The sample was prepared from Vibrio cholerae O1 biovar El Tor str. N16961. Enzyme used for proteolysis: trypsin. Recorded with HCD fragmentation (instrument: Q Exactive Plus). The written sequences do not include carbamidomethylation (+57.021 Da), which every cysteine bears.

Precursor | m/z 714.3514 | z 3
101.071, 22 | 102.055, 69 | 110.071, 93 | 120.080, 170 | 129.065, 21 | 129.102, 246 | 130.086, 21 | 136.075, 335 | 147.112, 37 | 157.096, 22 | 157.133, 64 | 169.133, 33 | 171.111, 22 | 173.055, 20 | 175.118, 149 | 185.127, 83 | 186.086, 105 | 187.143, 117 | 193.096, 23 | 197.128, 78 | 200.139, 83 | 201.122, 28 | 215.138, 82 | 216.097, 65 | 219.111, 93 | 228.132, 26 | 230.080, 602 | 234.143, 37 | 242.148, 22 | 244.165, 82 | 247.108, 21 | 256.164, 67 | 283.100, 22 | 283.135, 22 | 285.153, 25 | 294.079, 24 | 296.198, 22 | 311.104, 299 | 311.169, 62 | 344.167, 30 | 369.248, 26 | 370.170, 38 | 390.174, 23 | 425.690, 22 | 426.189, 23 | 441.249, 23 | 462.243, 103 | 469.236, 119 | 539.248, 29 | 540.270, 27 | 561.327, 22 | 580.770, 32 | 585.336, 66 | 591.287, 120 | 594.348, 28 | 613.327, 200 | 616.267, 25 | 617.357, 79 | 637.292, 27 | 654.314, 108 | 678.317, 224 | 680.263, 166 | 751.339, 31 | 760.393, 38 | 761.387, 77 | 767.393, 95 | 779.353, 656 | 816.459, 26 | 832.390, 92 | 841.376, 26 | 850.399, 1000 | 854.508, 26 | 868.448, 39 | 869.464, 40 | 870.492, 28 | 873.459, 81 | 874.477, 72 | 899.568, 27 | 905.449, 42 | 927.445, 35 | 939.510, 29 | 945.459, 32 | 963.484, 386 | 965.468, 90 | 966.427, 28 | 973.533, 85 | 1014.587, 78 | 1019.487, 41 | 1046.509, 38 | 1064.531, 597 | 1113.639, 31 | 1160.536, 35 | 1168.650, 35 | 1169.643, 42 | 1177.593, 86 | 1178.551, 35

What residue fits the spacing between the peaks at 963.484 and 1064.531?
They sit 101.047 apart, and that matches threonine (T) (residue mass 101.048).

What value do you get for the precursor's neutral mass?
The neutral mass is 2140.032 Da, from (m/z − 1.00728) × 3.

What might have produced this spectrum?
YM[Oxidation]PSGGAVANITIATSETWR
Certainty: 99%

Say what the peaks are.
101.071: internal GA-CO
102.055: immonium E
129.065: internal GA
136.075: immonium Y
157.133: internal IA-CO
171.111: internal AV
175.118: y1
185.127: internal IA
186.086: internal AN
187.143: internal IT-CO
197.128: internal IT-H2O
200.139: internal NI-CO
215.138: internal IT
228.132: internal NI
242.148: internal AVA
247.108: b2-CH4SO
285.153: internal VAN
311.104: b2
344.167: y2-NH3
370.170: internal PSGGA
462.243: y3
469.236: internal PSGGAV
591.287: y4
616.267: b7-CH4SO
678.317: y5
680.263: b7
832.390: y7-H2O
850.399: y7
963.484: y8
1064.531: y9
1160.536: b12-H2O
1178.551: b12

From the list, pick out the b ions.
b2, b7 and b12.